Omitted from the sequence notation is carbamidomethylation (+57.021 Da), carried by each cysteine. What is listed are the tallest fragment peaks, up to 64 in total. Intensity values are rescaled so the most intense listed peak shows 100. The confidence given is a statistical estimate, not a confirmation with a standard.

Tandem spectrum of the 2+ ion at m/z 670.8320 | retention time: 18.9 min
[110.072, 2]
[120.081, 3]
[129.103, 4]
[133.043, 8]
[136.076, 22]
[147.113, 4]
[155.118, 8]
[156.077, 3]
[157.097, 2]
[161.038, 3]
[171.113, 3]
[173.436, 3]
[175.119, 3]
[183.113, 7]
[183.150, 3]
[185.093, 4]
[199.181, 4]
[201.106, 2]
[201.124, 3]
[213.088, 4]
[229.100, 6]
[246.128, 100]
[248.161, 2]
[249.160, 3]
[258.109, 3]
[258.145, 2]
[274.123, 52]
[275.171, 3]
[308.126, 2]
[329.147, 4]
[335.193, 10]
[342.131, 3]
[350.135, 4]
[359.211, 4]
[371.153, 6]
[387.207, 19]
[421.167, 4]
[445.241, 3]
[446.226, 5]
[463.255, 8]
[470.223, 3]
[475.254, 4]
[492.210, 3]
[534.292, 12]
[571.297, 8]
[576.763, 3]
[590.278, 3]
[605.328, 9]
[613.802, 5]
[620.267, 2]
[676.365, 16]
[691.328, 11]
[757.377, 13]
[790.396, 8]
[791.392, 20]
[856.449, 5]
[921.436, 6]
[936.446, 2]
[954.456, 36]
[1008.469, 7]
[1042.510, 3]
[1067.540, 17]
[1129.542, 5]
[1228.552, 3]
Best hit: CLIYDAAAQSTK (99%)
Chemical formula: C57H93N15O20S | Intensity explained: 67% | Precursor neutral mass: 1339.649 Da
Peak assignments: 147.113 = y1, 248.161 = y2, 335.193 = y3, 463.255 = y4, 534.292 = y5, 605.328 = y6, 676.365 = y7, 791.392 = y8, 954.456 = y9, 1067.540 = y10, 274.123 = b2, 387.207 = b3, 129.103 = y1-18, 445.241 = y4-18, 446.226 = y4-17, 936.446 = y9-18, 133.043 = a1, 246.128 = a2, 359.211 = a3, 258.109 = int DAA, 329.147 = int DAAA, 350.135 = int YDA, 136.076 = imm Y
Likely also present: IGYSMVTDAEQK [z=2] - 171.113 = b2, 275.171 = y2, 475.254 = y4, 590.278 = y5, 691.328 = y6, 790.396 = y7, 921.436 = y8, 1008.469 = y9, 1228.552 = y11

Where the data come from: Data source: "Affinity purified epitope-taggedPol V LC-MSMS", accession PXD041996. The sample originates from Arabidopsis thaliana. Sample details: strain: T87 cell line; material: cultured cells; genotype: stably expressing 3xFLAG-10xHis-NRPE1 and GFP; extract: anti-FLAG affinity purified Pol V complex; medium: JPL3 medium. Proteolytic enzyme: trypsin. These are HCD spectra acquired on Q Exactive.